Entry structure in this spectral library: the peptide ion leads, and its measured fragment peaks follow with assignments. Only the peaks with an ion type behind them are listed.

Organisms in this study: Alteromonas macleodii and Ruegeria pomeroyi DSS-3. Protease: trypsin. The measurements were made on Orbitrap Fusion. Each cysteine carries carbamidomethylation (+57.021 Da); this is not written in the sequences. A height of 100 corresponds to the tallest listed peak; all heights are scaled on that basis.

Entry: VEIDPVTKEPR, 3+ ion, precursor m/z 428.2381
169.133	42	internal PV-28
175.119	22	y1
197.128	37	internal PV
201.123	69	a2
213.087	6	internal DP
227.102	7	internal EP
229.118	34	b2
230.150	14	internal TK
240.134	16	internal KE-18
255.145	8	y2-17
258.144	7	internal KE
272.171	100	y2
298.176	9	internal PVT
312.154	6	internal DPV
326.171	8	internal IDP
401.214	11	y3
404.737	11	y7-18^2
413.742	93	y7^2
471.260	20	y8^2
529.309	21	y4
555.314	10	internal PVTKE
630.357	91	y5
729.424	25	y6
826.477	55	y7
941.506	16	y8
Confidence: 0.99

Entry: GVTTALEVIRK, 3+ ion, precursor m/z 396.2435
157.097	48	b2
303.213	13	y2
414.769	16	y7^2
465.290	12	y8^2
515.367	62	y4
644.408	100	y5
757.492	64	y6
828.529	77	y7
Confidence: 0.99

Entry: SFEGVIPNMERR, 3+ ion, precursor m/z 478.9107
158.092	4	y1-17
175.119	32	y1
187.071	12	internal EG
207.113	100	a2
212.103	5	internal PN
235.107	17	b2
268.130	4	internal EGV-18
286.139	14	internal EGV
331.220	8	y2
393.188	7	y6-17^2
401.703	31	y6^2
458.245	9	y7^2
472.186	4	internal PNME
536.292	36	y9^2
591.806	9	y10-18^2
600.811	29	y10^2
628.285	7	internal PNMER
785.372	19	y6-17
802.398	17	y6
Confidence: 0.99

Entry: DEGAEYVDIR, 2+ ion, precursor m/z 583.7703
158.092	4	y1-17
173.093	2	internal AE-28
175.119	22	y1
187.071	2	internal EG
201.087	4	internal AE
217.082	56	a2
227.066	2	b2-18
240.097	2	internal EGA-18
245.077	44	b2
258.108	6	internal EGA
265.118	2	internal EY-28
271.176	5	y2-17
284.087	7	b3-18
288.203	100	y2
293.113	2	internal EY
302.098	43	b3
345.139	2	a4
355.124	2	b4-18
373.134	7	b4
378.164	2	internal YVD
386.204	3	y3-17
403.230	12	y3
421.170	2	internal GAEY
502.178	2	b5
502.298	12	y4
648.336	2	y5-17
665.361	32	y5
776.394	5	y6-18
794.403	31	y6
865.441	11	y7
922.462	49	y8
Confidence: 0.99

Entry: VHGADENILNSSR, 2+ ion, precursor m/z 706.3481
158.092	3	y1-17
175.119	34	y1
195.088	10	internal HG
209.140	15	a2
237.134	66	b2
294.156	14	b3
349.183	4	y3
381.150	4	internal HGAD
446.203	4	y4-17
576.310	9	y5
656.814	50	y12^2
697.338	4	precursor-18^2
697.838	4	precursor-17^2
803.439	9	y7
932.481	15	y8
1047.507	13	y9
1118.539	14	y10
1157.558	3	y11-18
1175.564	100	y11
Confidence: 0.99

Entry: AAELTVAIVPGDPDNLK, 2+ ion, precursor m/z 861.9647
272.124	26	b3
327.129	11	internal PDN
374.239	9	y3
385.206	8	b4
440.214	8	internal PDNL
468.245	18	b5-18
567.317	19	b6-18
586.319	84	y5
638.354	16	b7-18
656.359	9	b7
751.429	8	b8-18
838.394	15	y8-17
855.419	100	y8
954.485	28	y9
1067.570	14	y10
1138.607	24	y11
Confidence: 0.99